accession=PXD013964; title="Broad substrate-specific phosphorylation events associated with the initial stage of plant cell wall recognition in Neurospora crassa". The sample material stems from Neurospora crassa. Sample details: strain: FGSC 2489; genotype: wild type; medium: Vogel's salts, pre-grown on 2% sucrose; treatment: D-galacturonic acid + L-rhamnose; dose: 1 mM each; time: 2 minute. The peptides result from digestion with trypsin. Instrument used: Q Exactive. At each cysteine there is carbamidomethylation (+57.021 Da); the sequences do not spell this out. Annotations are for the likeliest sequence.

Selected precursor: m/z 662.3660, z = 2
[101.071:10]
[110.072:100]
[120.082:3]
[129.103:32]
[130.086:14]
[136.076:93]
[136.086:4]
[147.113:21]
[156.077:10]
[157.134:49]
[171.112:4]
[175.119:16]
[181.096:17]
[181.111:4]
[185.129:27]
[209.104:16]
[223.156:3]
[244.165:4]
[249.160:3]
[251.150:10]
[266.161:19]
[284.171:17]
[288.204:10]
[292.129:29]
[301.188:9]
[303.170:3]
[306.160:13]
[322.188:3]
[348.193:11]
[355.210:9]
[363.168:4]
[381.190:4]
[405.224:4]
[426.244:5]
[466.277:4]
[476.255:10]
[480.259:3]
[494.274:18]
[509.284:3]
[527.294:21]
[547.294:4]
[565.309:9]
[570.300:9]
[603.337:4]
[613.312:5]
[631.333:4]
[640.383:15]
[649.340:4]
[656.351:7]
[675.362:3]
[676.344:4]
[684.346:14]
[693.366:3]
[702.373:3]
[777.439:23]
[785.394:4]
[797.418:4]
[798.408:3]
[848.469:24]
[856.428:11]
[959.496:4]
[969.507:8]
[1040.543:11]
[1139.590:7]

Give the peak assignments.
y1+ +K = 147.113, y2+ +H = 284.171, y3+ +A = 355.210, y4+ +A = 426.244, y5+ +T = 527.294, y6+ +L = 640.383, y7+ +H = 777.439, y8+ +A = 848.469, y10+ +YQ = 1139.590, y10++ = 570.300, b2+ +AL = 185.129, b3+ +Y = 348.193, b4+ +Q = 476.255, b5+ +A = 547.294, b6+ +H = 684.346, b7+ +L = 797.418, b9+ +TA = 969.507, b10+ +A = 1040.543, y1-H2O+ = 129.103, y1-NH3+ = 130.086, y2-H2O+ = 266.161, y5-H2O+ = 509.284, y9-NH3+ = 959.496, y9-NH3++ = 480.259, a2+ = 157.134, a6+ = 656.351, int AH = 209.104, int HL-CO = 223.156, int HL = 251.150, int YQ = 292.129, int AHL = 322.188, int YQA = 363.168, int TAAH = 381.190, immonium Q = 101.071, immonium H = 110.072, immonium Y = 136.076

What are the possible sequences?
ALYQAHLTAAHK, probability 0.99

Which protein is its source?
Protein sey1 (sey1, Q9P5X6), residues 409 to 420.

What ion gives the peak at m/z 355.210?
You are looking at y3+ at m/z 355.210, which corresponds to the last 3 residues (AHK), charge 1+.

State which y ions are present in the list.
y1, y2, y3, y4, y5, y6, y7, y8 and y10.